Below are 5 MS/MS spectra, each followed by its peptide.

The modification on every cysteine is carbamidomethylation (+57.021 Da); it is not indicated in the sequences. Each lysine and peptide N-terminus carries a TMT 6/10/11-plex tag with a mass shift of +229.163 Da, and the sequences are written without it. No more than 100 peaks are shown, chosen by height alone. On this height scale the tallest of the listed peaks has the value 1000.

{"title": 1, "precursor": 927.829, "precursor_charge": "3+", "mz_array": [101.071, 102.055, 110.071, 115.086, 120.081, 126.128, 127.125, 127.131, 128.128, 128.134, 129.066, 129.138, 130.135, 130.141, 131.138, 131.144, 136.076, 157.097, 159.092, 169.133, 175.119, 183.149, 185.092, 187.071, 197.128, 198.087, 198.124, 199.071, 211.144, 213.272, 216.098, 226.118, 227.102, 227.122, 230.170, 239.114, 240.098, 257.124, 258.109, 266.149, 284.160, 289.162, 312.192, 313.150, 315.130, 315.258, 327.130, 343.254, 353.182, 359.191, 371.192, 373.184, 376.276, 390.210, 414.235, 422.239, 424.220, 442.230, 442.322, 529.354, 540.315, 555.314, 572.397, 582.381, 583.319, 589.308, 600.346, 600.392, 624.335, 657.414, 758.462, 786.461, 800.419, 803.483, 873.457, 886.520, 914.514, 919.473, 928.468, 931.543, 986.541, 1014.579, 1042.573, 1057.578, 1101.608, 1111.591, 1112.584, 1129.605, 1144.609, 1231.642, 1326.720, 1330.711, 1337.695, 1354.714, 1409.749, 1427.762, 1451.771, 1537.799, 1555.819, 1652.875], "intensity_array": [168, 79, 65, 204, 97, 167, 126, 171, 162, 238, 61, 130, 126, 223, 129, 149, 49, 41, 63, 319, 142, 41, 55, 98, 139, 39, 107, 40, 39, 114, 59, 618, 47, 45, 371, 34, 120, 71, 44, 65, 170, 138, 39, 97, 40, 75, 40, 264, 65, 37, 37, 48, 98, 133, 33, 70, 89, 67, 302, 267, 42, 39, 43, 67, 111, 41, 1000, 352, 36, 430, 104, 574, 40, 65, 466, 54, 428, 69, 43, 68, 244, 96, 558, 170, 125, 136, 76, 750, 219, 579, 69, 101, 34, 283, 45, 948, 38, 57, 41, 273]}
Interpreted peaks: 101.071 [immonium Q]; 102.055 [immonium E]; 126.128 [reporter ion]; 127.125 [reporter ion]; 127.131 [reporter ion]; 128.128 [reporter ion]; 128.134 [reporter ion]; 129.066 [internal AG]; 129.138 [reporter ion]; 130.135 [reporter ion]; 130.141 [reporter ion]; 131.138 [reporter ion]; 131.144 [reporter ion]; 157.097 [internal SP-CO]; 159.092 [immonium W]; 169.133 [internal PV-CO]; 175.119 [y(1)]; 183.149 [internal PI-CO]; 185.092 [internal SP]; 187.071 [internal GE]; 197.128 [internal PV]; 198.087 [internal QS-H2O]; 198.124 [internal PQ-CO]; 211.144 [internal PI]; 216.098 [internal QS]; 226.118 [internal PQ]; 227.122 [internal PQ isotope]; 230.170 [whole tag]; 240.098 [internal EQ-H2O]; 257.124 [internal QQ]; 258.109 [internal EQ]; 266.149 [internal PVS-H2O]; 284.160 [internal PVS]; 289.162 [y(3)]; 312.192 [internal PIT]; 313.150 [internal QSP]; 315.130 [internal GEQ]; 315.258 [a(1)]; 343.254 [b(1)]; 359.191 [internal SSAL]; 371.192 [internal PVSS]; 373.184 [y(4)-NH3]; 390.210 [y(4)]; 422.239 [internal PQPV]; 442.230 [internal PVSSA]; 442.322 [b(2)]; 529.354 [b(3)]; 555.314 [internal PVSSAL]; 572.397 [a(4)]; 582.381 [b(4)-H2O]; 583.319 [y(6)-NH3]; 600.346 [y(6)]; 600.392 [b(4)]; 657.414 [b(5)]; 758.462 [a(6)]; 786.461 [b(6)]; 873.457 [y(8)]; 886.520 [a(7)]; 914.514 [b(7)]; 986.541 [y(9)]; 1014.579 [a(8)]; 1042.573 [b(8)]; 1057.578 [y(10)]; 1101.608 [a(9)]; 1111.591 [b(9)-H2O]; 1129.605 [b(9)]; 1144.609 [y(11)]; 1231.642 [y(12)]; 1326.720 [a(11)]; 1330.711 [y(13)]; 1337.695 [b(11)-NH3]; 1354.714 [b(11)]; 1409.749 [y(14)-H2O]; 1427.762 [y(14)]; 1451.771 [b(12)]; 1537.799 [y(15)-H2O]; 1555.819 [y(15)]; 1652.875 [y(16)]
Match: IVSAGEQQSPQPVSSALSWPITGGR
Est. probability: 99%
PTMs: only the fixed ones | Protein's organism: Homo sapiens | Order not shown by the fragments: S18-W19, P20-I21

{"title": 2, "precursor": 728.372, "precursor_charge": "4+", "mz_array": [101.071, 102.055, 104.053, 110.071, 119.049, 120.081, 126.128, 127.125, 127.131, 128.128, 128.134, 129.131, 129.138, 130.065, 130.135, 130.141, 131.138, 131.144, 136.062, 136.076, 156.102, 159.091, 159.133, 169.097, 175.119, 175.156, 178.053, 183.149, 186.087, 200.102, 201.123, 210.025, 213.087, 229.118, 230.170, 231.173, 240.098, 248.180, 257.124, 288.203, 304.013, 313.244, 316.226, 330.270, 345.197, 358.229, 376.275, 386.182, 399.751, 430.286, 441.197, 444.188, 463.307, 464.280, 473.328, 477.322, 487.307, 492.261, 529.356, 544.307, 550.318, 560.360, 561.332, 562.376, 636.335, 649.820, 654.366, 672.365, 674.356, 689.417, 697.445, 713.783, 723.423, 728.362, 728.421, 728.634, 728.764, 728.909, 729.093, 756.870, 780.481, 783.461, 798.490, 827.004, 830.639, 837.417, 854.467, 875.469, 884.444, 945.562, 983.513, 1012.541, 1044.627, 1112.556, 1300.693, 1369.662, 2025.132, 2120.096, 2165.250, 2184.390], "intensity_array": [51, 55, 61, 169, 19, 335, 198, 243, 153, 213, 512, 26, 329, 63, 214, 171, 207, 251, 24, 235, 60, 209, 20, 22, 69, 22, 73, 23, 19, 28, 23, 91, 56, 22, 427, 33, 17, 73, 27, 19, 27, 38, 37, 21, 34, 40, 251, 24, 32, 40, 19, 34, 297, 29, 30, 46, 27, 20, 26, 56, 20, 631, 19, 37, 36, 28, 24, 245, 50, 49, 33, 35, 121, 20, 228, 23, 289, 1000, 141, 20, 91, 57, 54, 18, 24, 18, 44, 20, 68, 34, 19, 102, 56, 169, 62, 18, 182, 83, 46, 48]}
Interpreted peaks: 101.071 [immonium Q]; 102.055 [immonium E]; 104.053 [immonium M]; 120.081 [immonium F]; 126.128 [reporter ion]; 127.125 [reporter ion]; 127.131 [reporter ion]; 128.128 [reporter ion]; 128.134 [reporter ion]; 129.131 [reporter ion]; 129.138 [reporter ion]; 130.135 [reporter ion]; 130.141 [reporter ion]; 131.138 [reporter ion]; 131.144 [reporter ion]; 136.076 [immonium Y]; 159.091 [immonium W]; 186.087 [internal GGA]; 200.102 [internal AQ]; 201.123 [internal VE-CO]; 213.087 [internal PD]; 229.118 [internal VE]; 230.170 [whole tag]; 231.173 [whole tag isotope]; 257.124 [internal QQ]; 358.229 [b(1)]; 376.275 [y(1)]; 386.182 [internal WAQ]; 441.197 [internal PDVE]; 463.307 [y(2)]; 544.307 [b(2)]; 560.360 [y(3)]; 672.365 [b(3)]; 723.423 [y(4)]; 854.467 [y(5)]; 884.444 [b(5)]; 983.513 [b(6)]; 1112.556 [b(7)]; 1369.662 [b(9)]
Match: QWQPDVEWAQQFGGAVMYPSK
Est. probability: 99%
PTMs: only the fixed ones | Protein's organism: Homo sapiens | Order not shown by the fragments: P4-D5, W8-A9, Q10-V16

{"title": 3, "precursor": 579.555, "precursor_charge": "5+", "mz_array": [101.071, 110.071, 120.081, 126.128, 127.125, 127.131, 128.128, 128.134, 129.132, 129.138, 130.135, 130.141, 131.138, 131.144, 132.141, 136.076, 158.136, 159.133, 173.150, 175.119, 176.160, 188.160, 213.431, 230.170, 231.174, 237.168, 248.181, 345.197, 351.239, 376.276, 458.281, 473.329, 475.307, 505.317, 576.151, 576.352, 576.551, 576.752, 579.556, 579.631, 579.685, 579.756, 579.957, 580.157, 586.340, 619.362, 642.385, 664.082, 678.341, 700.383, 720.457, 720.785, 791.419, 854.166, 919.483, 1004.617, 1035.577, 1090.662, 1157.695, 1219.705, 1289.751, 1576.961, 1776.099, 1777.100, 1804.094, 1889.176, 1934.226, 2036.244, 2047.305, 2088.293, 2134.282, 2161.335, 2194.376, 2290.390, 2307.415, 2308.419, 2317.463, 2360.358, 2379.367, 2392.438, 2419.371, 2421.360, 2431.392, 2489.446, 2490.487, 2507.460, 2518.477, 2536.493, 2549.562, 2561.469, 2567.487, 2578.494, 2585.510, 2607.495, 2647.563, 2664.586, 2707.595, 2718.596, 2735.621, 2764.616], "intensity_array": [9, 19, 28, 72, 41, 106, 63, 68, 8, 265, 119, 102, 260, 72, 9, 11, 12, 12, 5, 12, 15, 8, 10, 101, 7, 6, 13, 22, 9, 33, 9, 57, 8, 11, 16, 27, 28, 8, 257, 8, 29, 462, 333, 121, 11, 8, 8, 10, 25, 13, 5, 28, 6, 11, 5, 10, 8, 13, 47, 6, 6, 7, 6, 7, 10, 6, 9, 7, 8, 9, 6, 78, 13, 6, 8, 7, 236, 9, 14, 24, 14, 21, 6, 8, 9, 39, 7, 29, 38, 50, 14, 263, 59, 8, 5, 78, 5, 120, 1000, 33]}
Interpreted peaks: 101.071 [immonium Q]; 120.081 [immonium F]; 126.128 [reporter ion]; 127.125 [reporter ion]; 127.131 [reporter ion]; 128.128 [reporter ion]; 128.134 [reporter ion]; 129.132 [reporter ion]; 129.138 [reporter ion]; 130.135 [reporter ion]; 130.141 [reporter ion]; 131.138 [reporter ion]; 131.144 [reporter ion]; 132.141 [reporter ion isotope]; 230.170 [whole tag]; 231.174 [whole tag isotope]; 345.197 [b(1)]; 376.276 [y(1)]; 458.281 [b(2)]; 505.317 [y(2)]; 576.151 [p-NH3(5+)]; 576.352 [p-NH3(5+) isotope]; 576.551 [p-NH3(5+) 2nd isotope]; 576.752 [p-NH3(5+) 3rd isotope]; 579.556 [p(5+)]; 579.756 [p(5+) isotope]; 579.957 [p(5+) 2nd isotope]; 580.157 [p(5+) 3rd isotope]; 586.340 [b(3)]; 619.362 [y(3)]; 700.383 [b(4)]; 1090.662 [y(5)]; 1219.705 [y(6)]; 1576.961 [y(7)]; 1776.099 [a(9)]; 1777.100 [a(9) isotope]; 1804.094 [b(9)]; 1934.226 [y(8)]; 2047.305 [y(9)]; 2194.376 [y(10)]; 2290.390 [y(11)-H2O]; 2490.487 [a(13)]; 2518.477 [b(13)]; 2549.562 [y(13)]
Match: DLQNFLKKENKNEK
Est. probability: 90%
PTMs: only the fixed ones | Protein's organism: Homo sapiens | Order not shown by the fragments: N10-K11

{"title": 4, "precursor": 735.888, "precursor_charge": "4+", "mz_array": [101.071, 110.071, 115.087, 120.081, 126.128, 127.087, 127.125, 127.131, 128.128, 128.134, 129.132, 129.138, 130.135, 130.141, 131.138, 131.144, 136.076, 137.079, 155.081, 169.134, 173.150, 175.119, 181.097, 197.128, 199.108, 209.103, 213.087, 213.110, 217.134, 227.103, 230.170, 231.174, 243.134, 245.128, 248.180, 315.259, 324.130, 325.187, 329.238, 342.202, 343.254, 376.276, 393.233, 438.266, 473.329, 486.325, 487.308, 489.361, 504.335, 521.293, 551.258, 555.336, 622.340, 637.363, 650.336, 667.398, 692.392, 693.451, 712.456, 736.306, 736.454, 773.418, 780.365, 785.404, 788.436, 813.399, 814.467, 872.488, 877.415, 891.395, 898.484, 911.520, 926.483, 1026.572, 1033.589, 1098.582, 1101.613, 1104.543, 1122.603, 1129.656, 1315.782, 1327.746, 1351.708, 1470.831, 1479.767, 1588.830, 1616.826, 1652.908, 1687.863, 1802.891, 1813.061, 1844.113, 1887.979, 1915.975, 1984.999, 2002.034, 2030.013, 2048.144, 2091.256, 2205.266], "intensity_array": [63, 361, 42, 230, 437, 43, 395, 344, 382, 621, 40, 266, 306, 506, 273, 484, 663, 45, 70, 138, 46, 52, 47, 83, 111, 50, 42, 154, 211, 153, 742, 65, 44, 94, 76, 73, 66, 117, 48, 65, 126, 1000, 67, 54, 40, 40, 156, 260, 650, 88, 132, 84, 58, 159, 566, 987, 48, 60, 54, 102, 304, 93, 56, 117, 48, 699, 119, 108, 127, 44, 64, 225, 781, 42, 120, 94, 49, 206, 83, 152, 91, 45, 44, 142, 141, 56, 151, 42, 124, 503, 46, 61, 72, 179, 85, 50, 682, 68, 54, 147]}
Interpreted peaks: 101.071 [immonium Q]; 110.071 [immonium H]; 120.081 [immonium F]; 126.128 [reporter ion]; 127.125 [reporter ion]; 127.131 [reporter ion]; 128.128 [reporter ion]; 128.134 [reporter ion]; 129.132 [reporter ion]; 129.138 [reporter ion]; 130.135 [reporter ion]; 130.141 [reporter ion]; 131.138 [reporter ion]; 131.144 [reporter ion]; 136.076 [immonium Y]; 137.079 [immonium Y isotope]; 169.134 [internal PV-CO]; 197.128 [internal PV]; 209.103 [internal AH]; 217.134 [internal PF-CO]; 230.170 [whole tag]; 231.174 [whole tag isotope]; 245.128 [internal PF]; 324.130 [internal HAD]; 325.187 [internal PVQ]; 376.276 [y(1)]; 393.233 [b(1)]; 486.325 [y(2)-H2O]; 487.308 [y(2)-NH3]; 504.335 [y(2)]; 521.293 [b(2)]; 622.340 [a(3)]; 650.336 [b(3)]; 667.398 [y(3)]; 785.404 [a(4)]; 813.399 [b(4)]; 814.467 [y(4)]; 898.484 [a(5)]; 911.520 [y(5)]; 926.483 [b(5)]; 1122.603 [b(7)]; 1351.708 [b(9)]; 1479.767 [b(11)]; 1588.830 [a(12)]; 1616.826 [b(12)]; 1687.863 [b(13)]; 1802.891 [b(14)]; 1887.979 [a(15)]; 1915.975 [b(15)]; 2002.034 [a(16)]; 2030.013 [b(16)]
Match: YQEYIPVQTGAHADLNPFYQK
Est. probability: 99%
PTMs: only the fixed ones | Protein's organism: Homo sapiens | Order not shown by the fragments: P6-V7, Q8-T9, G10-A11

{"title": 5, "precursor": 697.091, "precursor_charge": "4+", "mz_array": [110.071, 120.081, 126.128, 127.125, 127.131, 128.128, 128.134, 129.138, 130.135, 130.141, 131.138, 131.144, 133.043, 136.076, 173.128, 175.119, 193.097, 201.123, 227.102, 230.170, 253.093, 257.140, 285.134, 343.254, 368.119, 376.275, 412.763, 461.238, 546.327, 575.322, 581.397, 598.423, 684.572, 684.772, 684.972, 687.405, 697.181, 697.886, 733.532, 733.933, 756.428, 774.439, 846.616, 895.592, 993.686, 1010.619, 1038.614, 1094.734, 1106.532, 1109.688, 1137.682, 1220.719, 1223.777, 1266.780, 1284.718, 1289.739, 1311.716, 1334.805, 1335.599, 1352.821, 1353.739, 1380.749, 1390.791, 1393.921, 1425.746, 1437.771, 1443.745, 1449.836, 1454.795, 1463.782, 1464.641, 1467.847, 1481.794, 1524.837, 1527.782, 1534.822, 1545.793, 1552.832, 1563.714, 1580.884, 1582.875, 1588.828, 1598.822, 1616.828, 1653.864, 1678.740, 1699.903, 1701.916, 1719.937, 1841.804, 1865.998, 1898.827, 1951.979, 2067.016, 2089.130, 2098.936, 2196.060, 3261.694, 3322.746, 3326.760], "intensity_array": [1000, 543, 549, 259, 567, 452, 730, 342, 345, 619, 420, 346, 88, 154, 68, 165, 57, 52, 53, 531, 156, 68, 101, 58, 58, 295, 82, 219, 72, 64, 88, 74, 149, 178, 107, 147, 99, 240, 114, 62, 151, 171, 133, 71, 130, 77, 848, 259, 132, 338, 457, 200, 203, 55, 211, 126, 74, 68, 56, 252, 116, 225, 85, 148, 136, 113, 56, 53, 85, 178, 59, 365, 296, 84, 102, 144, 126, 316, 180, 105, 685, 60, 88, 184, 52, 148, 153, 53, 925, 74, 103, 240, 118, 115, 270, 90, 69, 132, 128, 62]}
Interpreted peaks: 120.081 [immonium F]; 126.128 [reporter ion]; 127.125 [reporter ion]; 127.131 [reporter ion]; 128.128 [reporter ion]; 128.134 [reporter ion]; 129.138 [reporter ion]; 130.135 [reporter ion]; 130.141 [reporter ion]; 131.138 [reporter ion]; 131.144 [reporter ion]; 133.043 [immonium C(cam)]; 136.076 [immonium Y]; 175.119 [y(1)]; 230.170 [whole tag]; 461.238 [b(2)]; 546.327 [a(3)]; 687.405 [b(4)]; 756.428 [b(5)-H2O]; 774.439 [b(5)]; 1106.532 [y(9)]; 1335.599 [y(11)]; 1464.641 [y(12)]; 1563.714 [y(13)]; 1678.740 [y(14)]; 1841.804 [y(15)]; 1898.827 [y(16)]; 2098.936 [y(18)]
Match: ACLISLGYDVENDRQGEAEFNR
Est. probability: 99%
PTMs: only the fixed ones | Protein's organism: Homo sapiens | Order not shown by the fragments: A1-C2, N12-D13, R14-N21

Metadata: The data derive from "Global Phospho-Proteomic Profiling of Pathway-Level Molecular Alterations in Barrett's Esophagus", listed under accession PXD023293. Sample species: Homo sapiens. Proteolysis: trypsin. Acquisition was done on Q Exactive HF-X. Note that fragments of known charge are reported as if singly charged.